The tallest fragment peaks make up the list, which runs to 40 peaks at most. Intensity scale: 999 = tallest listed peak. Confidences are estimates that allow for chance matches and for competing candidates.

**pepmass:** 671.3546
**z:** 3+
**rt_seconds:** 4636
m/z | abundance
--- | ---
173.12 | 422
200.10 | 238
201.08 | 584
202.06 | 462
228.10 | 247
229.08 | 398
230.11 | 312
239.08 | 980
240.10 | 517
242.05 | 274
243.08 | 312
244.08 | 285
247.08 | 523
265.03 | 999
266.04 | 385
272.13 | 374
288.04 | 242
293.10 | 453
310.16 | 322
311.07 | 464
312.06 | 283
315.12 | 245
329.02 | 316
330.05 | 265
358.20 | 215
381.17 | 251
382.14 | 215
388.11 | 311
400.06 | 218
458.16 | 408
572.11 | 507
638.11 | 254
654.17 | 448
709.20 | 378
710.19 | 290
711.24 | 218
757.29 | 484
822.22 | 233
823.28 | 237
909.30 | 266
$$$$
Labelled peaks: {"265.03": "a(2)", "293.10": "b(2)", "310.16": "y(2)", "381.17": "y(3)", "638.11": "y(5)", "709.20": "y(6)", "822.22": "y(7)", "909.30": "y(8)"}
Match: EYLLNKDNLSLAEQAYK
Posterior probability: 0.90
PTMs: none
Elemental formula: C90H142N22O30
Monoisotopic mass: 2011.0262 Da
Precursor error: +7.8 ppm
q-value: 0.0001
Protein match: Uncharacterized protein ORF81 (ORF81, F1D1A3)
Protein positions: 151-167

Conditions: The study covers Vibrio cholerae O1 biovar El Tor str. N16961 and Vibrio phage ICP1_2006_E. Sample details: strain: ICP1_2006_Dha_E deltaCRISPR deltacas2-3; material: purified ICP1 virions; genotype: PLE-negative host; treatment: infection with ICP1_2006_Dha_E deltaCRISPR deltacas2-3 at MOI 2.5. The enzyme used for digestion was trypsin. MS/MS on Orbitrap Fusion Lumos, fragmentation by HCD. Fragment masses are of low resolution, good to about 0.5 m/z.